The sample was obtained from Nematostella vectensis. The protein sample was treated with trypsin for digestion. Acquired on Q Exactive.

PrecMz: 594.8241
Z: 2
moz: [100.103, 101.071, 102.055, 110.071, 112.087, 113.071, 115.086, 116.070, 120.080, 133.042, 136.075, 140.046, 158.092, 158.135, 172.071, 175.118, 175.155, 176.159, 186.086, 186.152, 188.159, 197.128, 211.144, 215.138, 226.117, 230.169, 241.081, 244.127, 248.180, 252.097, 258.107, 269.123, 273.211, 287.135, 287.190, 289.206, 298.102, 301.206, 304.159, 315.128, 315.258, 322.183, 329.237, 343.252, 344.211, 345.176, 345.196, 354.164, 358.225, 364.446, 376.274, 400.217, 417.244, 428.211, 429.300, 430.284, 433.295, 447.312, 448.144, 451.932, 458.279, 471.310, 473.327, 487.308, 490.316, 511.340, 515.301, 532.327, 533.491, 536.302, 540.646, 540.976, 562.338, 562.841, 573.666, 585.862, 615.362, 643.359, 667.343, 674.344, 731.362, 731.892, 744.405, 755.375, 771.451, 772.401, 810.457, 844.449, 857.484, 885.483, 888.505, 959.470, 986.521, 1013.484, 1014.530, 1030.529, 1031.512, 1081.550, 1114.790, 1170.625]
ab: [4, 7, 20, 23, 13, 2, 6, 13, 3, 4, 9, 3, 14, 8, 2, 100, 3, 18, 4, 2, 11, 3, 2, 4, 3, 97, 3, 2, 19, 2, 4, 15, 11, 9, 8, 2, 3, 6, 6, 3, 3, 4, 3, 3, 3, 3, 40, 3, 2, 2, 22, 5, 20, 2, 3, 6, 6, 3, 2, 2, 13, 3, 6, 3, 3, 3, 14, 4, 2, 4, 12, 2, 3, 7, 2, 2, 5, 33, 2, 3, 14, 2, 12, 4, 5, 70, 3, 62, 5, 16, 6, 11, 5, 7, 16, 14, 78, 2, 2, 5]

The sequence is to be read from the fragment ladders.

Precursor (2+) at m/z 594.8241: neutral mass 1187.634 Da.

y series, read from the C-terminus, beginning at water plus a proton (19.018):
y1 175.118: +156.100 = R
y2 304.159: +129.041 = E
y3 417.244: +113.085 = L/I
y5 674.344: +257.100 = a gap that fits A + W, or C(+57.02) + P, or E + Q (order open)
y6 731.362: +57.018 = G
y7 844.449: +113.087 = L/I
From the final y ion to the full peptide (MH+): 344.19 = D with the terminal +229.16

b ladder (N-terminus first), start = proton (1.007):
b1 345.196: +344.189 = D with the terminal +229.16
b2 458.279: +113.083 = L/I
b3 515.301: +57.022 = G
b4 643.359: +128.058 = Q
b5 772.401: +129.042 = E
b6 885.483: +113.082 = L/I
b7 1014.530: +129.047 = E
Difference between MH+ less water and the last b ion: 156.10 = R

Matched peptide: (+229.16)-DLGQEIER. Calculated mass: 1187.635 Da. The masses do not tell L from I, so that choice is not read from the ladders.

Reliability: confident
Fragment annotation:
y(1)+	175.12
cleaved tag	230.17
b(5)+	772.40
y(7)+	844.45
b(1)+	345.20
b(4)+	643.36
imm(E)	102.06
y(3)+	417.24
b(7)+	1014.53
b(6)+	885.48
y(6)+	731.36
b(3)+	515.30
y(1)-NH3+	158.09
b(2)+	458.28
imm(R-NH3)	112.09
a(5)+	744.41
y(2)-NH3+	287.14
imm(Q)	101.07
a(2)+	430.28
y(2)+	304.16
y(3)-NH3+	400.22
a(6)+	857.48
a(4)+	615.36
internal GQ	186.09
b(5)-NH3+	755.38
internal QE	258.11
internal GQE	315.13
a(3)+	487.31
y(5)+	674.34
internal LGQE	428.21